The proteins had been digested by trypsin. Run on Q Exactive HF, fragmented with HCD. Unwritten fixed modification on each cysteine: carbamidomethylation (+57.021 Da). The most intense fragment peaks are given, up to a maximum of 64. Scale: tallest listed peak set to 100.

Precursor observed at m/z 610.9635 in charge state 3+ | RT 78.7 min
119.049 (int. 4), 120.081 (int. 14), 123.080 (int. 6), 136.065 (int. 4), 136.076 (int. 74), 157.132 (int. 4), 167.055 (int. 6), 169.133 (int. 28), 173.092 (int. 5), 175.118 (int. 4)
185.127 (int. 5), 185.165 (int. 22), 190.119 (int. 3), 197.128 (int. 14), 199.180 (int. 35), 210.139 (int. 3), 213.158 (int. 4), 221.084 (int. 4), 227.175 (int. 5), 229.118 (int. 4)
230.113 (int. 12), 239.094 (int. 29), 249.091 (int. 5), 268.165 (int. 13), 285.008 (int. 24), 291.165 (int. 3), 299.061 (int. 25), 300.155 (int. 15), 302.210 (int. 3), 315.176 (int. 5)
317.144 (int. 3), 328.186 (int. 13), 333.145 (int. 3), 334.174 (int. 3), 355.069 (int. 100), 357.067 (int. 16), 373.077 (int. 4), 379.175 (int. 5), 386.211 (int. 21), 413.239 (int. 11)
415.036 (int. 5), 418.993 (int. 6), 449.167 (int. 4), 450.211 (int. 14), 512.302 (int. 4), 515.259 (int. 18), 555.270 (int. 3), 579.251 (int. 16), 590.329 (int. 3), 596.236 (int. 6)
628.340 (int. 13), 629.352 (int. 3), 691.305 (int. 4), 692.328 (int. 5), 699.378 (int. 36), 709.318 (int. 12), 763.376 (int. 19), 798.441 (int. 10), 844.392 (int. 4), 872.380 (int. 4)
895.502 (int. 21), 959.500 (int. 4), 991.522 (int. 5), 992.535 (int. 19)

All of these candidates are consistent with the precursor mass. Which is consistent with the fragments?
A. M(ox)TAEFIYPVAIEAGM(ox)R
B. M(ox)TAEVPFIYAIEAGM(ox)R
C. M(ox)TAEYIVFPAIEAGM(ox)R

Option A. Matched b and y ions by option: 12 for A, 8 for B and 8 for C.

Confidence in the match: near certain
Assignments: F immonium = 120.081, Y immonium = 136.076, y1 = 175.118, b2 = 249.091, int PVA = 268.165, y3-CH4SO = 315.176, y3 = 379.175, y4-CH4SO = 386.211, int VAIE = 413.239, b4 = 449.167, y4 = 450.211, y5-CH4SO = 515.259, y5 = 579.251, b5 = 596.236, y6-CH4SO = 628.340, b6-H2O = 691.305, y6 = 692.328, y7-CH4SO = 699.378, b6 = 709.318, y7 = 763.376, y8-CH4SO = 798.441, a7 = 844.392, b7 = 872.380, y9-CH4SO = 895.502, y9 = 959.500